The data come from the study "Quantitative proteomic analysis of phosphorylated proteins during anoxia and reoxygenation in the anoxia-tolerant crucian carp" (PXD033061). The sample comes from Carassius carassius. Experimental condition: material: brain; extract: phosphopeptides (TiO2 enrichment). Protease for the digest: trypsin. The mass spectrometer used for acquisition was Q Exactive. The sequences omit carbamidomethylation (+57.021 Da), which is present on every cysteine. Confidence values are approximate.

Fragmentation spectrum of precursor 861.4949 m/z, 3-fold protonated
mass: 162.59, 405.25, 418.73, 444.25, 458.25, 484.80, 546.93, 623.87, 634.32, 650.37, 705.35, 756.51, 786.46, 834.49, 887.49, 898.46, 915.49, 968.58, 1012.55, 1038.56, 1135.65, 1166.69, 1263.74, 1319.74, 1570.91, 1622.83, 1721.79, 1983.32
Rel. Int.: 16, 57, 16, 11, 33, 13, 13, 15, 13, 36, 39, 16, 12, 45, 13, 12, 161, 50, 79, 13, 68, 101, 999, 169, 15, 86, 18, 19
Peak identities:
mz,ion
756.51,y6
968.58,y8
484.80,y8(2+)
1166.69,y10
1263.74,y11
1570.91,y14
834.49,y15(2+)
705.35,b7
915.49,b9
1012.55,b10
1319.74,b13
623.87,y11-17(2+)
898.46,b9-17
887.49,a9
405.25,int. PLPP
634.32,int. PLPPDN
Top hit: APLPPDNPLPPPLPPTPDQVIIRK
Certainty: 90%
Modifications: none | Elemental formula: C121H196N30O32 | Intensity explained: 84% | Protein: Splicing factor 3A subunit 1 (sf3a1, A0A6P6PWV3) | Protein positions: 359-382 | Neutral mass: 2581.463 Da | Stretches of unproven order: A1-N7, P8-L9, P11-L13, P15-T16, P17-D18, Q19-K24